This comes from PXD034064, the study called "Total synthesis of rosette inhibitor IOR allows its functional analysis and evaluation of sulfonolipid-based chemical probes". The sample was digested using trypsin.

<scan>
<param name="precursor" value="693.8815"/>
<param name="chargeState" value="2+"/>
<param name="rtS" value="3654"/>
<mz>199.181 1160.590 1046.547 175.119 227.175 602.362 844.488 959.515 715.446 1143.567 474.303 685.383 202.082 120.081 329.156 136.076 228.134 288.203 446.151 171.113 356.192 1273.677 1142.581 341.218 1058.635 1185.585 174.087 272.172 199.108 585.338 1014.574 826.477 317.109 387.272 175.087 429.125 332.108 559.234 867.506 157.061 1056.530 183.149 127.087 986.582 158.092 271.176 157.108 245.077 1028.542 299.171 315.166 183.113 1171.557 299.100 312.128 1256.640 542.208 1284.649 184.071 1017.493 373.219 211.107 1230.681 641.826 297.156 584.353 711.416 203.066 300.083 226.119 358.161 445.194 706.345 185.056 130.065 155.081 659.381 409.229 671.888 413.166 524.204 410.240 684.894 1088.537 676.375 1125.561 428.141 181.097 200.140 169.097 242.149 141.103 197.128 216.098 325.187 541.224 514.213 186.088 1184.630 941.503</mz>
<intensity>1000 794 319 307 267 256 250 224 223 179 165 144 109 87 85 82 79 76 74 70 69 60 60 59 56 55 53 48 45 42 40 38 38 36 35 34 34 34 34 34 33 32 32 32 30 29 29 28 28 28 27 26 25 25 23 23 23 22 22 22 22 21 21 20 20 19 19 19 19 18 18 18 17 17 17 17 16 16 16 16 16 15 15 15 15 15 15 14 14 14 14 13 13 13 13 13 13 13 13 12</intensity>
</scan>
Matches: {"IINSDEIQSVIR": "99%"}
Molecular formula: C59H103N17O21
Calculated mass: 1385.7514 Da
Error: -2.2 ppm
Bond coverage: 11 of 11
Protein match: Ras2 (PTSG_04610, F2U7X6)
Position in protein: 299-310
Annotated peaks: 157.108 (y1-H2O), 158.092 (y1-NH3), 174.087 (internal NS-CO), 175.119 (y1), 184.071 (internal NS-H2O), 185.056 (internal SD-H2O), 199.181 (a2), 200.140 (internal IN-CO), 202.082 (internal NS), 203.066 (internal SD), 216.098 (internal QS), 227.175 (b2), 228.134 (internal IN), 242.149 (internal IQ), 245.077 (internal DE), 271.176 (y2-NH3), 288.203 (y2), 297.156 (internal INS-H2O), 299.100 (internal NSD-H2O), 315.166 (internal INS), 317.109 (internal NSD), 332.108 (internal SDE), 341.218 (b3), 358.161 (internal DEI), 387.272 (y3), 410.240 (b4-H2O), 445.194 (internal SDEI), 446.151 (internal NSDE), 474.303 (y4), 584.353 (y5-H2O), 585.338 (y5-NH3), 602.362 (y5), 715.446 (y6), 826.477 (y7-H2O), 844.488 (y7), 941.503 (y8-H2O), 959.515 (y8), 1028.542 (y9-H2O), 1046.547 (y9), 1142.581 (y10-H2O), 1143.567 (y10-NH3), 1160.590 (y10), 1256.640 (y11-NH3), 1273.677 (y11)
Another precursor seems to contribute: RGDVIGIVGFPTR (2+, m/z 693.90): 329.156 (b3), 373.219 (y3), 676.375 (y6), 711.416 (b7), 867.506 (b9), 1014.574 (b10), 1058.635 (y10), 1230.681 (y12)